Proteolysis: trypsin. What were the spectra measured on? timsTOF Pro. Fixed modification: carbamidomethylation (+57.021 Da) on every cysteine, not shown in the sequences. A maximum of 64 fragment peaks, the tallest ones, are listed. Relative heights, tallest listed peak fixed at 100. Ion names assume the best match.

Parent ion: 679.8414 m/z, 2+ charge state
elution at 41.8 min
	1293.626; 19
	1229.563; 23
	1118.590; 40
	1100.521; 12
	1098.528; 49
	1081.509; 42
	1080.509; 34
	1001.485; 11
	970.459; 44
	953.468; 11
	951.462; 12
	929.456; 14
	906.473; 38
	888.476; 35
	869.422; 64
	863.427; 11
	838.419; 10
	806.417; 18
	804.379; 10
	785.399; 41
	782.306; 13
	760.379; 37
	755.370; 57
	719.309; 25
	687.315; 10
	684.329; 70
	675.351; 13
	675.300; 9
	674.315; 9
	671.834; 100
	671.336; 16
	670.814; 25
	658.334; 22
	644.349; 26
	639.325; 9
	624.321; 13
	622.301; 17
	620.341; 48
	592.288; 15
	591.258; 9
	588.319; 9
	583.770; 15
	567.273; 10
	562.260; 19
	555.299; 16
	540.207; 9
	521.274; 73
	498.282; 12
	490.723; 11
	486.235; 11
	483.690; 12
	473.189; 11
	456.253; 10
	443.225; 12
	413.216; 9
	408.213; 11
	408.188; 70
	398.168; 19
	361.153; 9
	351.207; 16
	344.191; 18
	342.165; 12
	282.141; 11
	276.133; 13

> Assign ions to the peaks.
408.188 y3, 521.274 y4, 684.329 y5, 755.370 y6, 869.422 y7, 970.459 y8, 1098.528 y9, 675.351 b6, 838.419 b7, 344.191 y3-CH4SO, 620.341 y5-CH4SO, 1080.509 y9-H2O, 1081.509 y9-NH3, 671.336 parent-NH3++

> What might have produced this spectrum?
LFQTNAYINM[+15.9949]K (0.99)

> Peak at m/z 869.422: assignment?
What appears at m/z 869.422 is y7, namely the last 7 residues (NAYINMK), charge 1+.

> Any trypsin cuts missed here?
No.

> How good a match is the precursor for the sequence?
m/z calculated: 679.8423. Resulting error: -1.3 ppm.

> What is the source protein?
Lymphocyte antigen 97, tandem duplicate 3 (A0A674C273, Salmo trutta), residues 66 to 76.